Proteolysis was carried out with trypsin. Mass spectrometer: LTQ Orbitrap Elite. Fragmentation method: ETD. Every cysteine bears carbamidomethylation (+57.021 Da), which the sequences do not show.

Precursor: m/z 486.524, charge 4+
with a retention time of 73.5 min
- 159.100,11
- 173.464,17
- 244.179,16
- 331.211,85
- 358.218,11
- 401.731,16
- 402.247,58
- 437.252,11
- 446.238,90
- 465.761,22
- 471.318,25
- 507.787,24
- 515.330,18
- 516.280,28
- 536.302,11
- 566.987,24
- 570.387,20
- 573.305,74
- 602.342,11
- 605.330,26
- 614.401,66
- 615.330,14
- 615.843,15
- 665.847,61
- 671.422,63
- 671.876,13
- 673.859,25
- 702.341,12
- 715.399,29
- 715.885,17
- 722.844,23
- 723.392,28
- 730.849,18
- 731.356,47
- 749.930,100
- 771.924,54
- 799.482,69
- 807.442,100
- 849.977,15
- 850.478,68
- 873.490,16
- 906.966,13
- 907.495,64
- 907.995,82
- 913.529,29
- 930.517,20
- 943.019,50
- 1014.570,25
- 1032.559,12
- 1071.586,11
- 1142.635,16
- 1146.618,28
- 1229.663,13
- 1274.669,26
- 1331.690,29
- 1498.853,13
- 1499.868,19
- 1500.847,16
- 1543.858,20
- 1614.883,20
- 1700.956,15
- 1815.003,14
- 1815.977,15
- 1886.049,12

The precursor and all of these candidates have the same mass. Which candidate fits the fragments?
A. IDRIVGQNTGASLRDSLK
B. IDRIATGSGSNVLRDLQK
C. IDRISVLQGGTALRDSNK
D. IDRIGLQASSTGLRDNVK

The answer is A. Counting the matched c and z ions gives 35 for A, 7 for B, 9 for C and 8 for D.

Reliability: confident
Peak labels: 749.930 -> c14++ | 807.442 -> c15++ | 446.238 -> z4 | 331.211 -> z3 | 907.995 -> c17++ iso1 | 573.305 -> z11++ | 799.482 -> c7 | 614.401 -> c5 | 907.495 -> c17++ | 671.422 -> c6 | 665.847 -> z13++ | 402.247 -> c3 | 771.924 -> z15++ | 913.529 -> c8 | 1331.690 -> z13+H | 1146.618 -> z11+H | 516.280 -> z10++ | 605.330 -> c17+++ | 1274.669 -> z12+H | 1014.570 -> c9 | 507.787 -> c9++ | 566.987 -> z16+++ | 465.761 -> z9++ | 1543.858 -> z15+H | 930.517 -> z9 | 1499.868 -> c14 iso1 | 515.330 -> c4 | 1142.635 -> c11 | 401.731 -> z7++ | 873.490 -> z8 | 244.179 -> z2 | 849.977 -> z16++ | 615.330 -> c12++ | 671.876 -> c13++ | 1229.663 -> c12 | 1498.853 -> c14 | 602.342 -> z5 | 358.218 -> z6++ | 437.252 -> z8++ | 536.302 -> c10++ | 1071.586 -> c10